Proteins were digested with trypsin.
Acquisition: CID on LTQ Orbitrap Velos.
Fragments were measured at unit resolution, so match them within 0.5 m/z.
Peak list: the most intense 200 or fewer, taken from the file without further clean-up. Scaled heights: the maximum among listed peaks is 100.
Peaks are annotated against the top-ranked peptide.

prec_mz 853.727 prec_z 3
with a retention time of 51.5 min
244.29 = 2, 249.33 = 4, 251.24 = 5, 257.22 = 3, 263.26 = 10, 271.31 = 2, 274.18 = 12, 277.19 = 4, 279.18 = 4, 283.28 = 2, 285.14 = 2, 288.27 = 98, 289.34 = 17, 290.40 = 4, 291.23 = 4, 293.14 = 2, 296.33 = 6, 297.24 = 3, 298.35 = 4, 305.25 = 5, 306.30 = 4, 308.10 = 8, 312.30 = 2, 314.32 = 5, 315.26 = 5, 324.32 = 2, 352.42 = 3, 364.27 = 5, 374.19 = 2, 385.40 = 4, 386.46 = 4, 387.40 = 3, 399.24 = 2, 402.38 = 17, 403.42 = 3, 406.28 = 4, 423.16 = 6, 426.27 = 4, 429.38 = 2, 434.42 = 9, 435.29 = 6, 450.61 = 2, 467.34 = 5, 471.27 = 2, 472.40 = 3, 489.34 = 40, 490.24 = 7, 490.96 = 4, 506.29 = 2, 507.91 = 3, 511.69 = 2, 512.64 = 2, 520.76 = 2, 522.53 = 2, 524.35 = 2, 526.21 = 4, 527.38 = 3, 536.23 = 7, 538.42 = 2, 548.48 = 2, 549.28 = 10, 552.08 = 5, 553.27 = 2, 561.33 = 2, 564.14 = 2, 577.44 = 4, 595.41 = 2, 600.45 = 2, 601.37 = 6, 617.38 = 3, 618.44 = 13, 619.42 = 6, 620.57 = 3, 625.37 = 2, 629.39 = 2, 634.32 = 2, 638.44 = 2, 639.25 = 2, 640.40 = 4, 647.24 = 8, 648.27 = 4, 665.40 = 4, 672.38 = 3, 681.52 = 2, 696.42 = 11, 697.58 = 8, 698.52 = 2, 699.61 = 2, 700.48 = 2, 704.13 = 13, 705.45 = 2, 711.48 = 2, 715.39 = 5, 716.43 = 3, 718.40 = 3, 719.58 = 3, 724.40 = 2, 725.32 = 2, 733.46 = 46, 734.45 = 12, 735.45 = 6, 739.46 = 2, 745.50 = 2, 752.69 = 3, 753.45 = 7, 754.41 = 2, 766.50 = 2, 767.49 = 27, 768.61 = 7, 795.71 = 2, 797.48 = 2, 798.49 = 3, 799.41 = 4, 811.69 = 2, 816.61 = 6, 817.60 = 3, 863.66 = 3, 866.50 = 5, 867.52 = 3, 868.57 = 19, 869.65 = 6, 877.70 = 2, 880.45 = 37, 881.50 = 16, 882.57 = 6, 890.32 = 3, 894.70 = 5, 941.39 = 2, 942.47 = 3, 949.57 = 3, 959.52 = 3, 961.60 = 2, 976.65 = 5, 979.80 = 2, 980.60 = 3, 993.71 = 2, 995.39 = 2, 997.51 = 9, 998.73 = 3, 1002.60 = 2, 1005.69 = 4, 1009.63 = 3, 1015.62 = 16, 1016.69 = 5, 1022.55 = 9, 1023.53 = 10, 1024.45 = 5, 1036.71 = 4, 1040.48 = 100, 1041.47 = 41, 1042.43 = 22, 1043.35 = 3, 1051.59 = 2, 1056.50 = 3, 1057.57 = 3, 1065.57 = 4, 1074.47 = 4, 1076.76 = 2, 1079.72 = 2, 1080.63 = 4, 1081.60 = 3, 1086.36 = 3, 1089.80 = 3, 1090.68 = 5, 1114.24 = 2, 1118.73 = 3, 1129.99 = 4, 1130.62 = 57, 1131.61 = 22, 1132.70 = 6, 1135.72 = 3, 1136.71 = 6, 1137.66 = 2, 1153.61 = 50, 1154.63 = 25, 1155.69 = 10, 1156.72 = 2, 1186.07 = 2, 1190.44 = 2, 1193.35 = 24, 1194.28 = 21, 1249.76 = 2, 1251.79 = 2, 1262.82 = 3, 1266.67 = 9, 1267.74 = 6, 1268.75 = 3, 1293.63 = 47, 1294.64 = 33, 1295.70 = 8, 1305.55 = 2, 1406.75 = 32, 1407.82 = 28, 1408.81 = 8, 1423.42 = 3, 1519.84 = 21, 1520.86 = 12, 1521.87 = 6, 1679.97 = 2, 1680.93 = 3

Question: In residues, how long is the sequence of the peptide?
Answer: It has 18 residues.

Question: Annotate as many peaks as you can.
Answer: 288.27 -> y2+ | 402.38 -> y3+ | 489.34 -> y4+ | 618.44 -> y5+ | 733.46 -> y6+ | 880.45 -> y7+ | 1040.48 -> y8+ | 1153.61 -> y9+ | 1266.67 -> y10+ | 434.42 -> b1+ | 549.28 -> b2+ | 696.42 -> b3+ | 767.49 -> b4+ | 868.57 -> b5+ | 1015.62 -> b6+ | 1130.62 -> b7+ | 1293.63 -> b8+ | 1406.75 -> b9+ | 704.13 -> b9++ | 1519.84 -> b10+ | 1679.97 -> b11+ | 1193.35 -> b17++ | 600.45 -> y5-H2O+ | 1022.55 -> y8-H2O+ | 1023.53 -> y8-NH3+ | 403.42 -> y3+ isotope | 490.24 -> y4+ isotope | 619.42 -> y5+ isotope | 734.45 -> y6+ isotope | 768.61 -> b4+ isotope | 869.65 -> b5+ isotope | 881.50 -> y7+ isotope | 1016.69 -> b6+ isotope | 1024.45 -> y8-NH3+ isotope | 1041.47 -> y8+ isotope | 1131.61 -> b7+ isotope | 1154.63 -> y9+ isotope | 1267.74 -> y10+ isotope | 1294.64 -> b8+ isotope | 1407.82 -> b9+ isotope | 1520.86 -> b10+ isotope | 1680.93 -> b11+ isotope

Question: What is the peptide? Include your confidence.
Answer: (itraq8)-EDFATFDYILC(cam)M(ox)DESNLR, 0.99

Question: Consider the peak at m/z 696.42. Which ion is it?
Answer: That peak, m/z 696.42, is b3+: the first 3 residues (EDF), charge 1+.

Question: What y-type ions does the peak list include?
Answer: y2, y3, y4, y5, y6, y7, y8, y9 and y10.

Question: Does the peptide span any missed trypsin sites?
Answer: None.

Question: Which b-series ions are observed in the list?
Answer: b1, b2, b3, b4, b5, b6, b7, b8, b9, b10, b11 and b17.